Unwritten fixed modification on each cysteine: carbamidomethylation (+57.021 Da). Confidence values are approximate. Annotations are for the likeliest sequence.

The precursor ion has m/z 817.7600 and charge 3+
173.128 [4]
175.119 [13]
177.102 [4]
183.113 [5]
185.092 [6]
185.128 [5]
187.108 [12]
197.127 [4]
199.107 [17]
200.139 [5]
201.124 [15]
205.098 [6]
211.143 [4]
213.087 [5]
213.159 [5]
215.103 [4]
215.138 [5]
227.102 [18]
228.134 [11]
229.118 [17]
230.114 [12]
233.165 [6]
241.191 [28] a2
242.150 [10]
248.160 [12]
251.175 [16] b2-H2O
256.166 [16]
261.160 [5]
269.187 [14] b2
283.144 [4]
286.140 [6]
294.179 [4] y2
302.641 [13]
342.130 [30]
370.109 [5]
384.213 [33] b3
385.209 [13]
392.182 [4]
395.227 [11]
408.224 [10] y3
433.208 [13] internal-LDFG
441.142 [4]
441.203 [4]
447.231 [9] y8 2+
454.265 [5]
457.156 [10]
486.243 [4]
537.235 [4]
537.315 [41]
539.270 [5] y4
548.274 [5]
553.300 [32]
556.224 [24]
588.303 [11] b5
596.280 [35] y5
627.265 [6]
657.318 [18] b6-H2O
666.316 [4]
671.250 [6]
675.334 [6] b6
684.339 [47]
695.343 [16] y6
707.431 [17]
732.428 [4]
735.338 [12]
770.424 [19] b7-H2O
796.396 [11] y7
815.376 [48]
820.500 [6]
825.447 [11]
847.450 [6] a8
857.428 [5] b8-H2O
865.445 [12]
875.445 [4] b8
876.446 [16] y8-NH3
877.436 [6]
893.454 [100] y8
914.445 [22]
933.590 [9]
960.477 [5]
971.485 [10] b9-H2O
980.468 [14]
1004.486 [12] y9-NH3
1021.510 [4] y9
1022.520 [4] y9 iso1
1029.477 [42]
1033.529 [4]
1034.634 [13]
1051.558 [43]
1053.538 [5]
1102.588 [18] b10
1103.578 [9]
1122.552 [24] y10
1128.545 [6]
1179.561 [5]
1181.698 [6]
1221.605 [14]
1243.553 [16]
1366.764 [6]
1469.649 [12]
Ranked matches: {"[Acetyl]-LLDFGSLSNLQVTQPTVGMNFK": 0.99}
PTMs: acetylation on the N-terminus
Formula: C110H175N27O34S
Calculated monoisotopic mass: 2450.2515 Da
Precursor error: +2.7 ppm
Backbone bonds with an ion: 15 of 21
Source protein: Small ribosomal subunit protein eS17 (RPS17, P08708)
Protein positions: 108-129
Organism: Homo sapiens
Observed mass: 2450.258 Da

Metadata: Taxon: Homo sapiens. Sample conditions: strain: OVISE; material: cultured cells; genotype: ARID1A mutant with tet-inducible wild-type ARID1A; treatment: doxycycline (ARID1A induction); dose: 1 µg/ml; time: 96 h; medium: RPMI 1640 with 10% fetal calf serum. Protease for the digest: trypsin. Frag. method: HCD.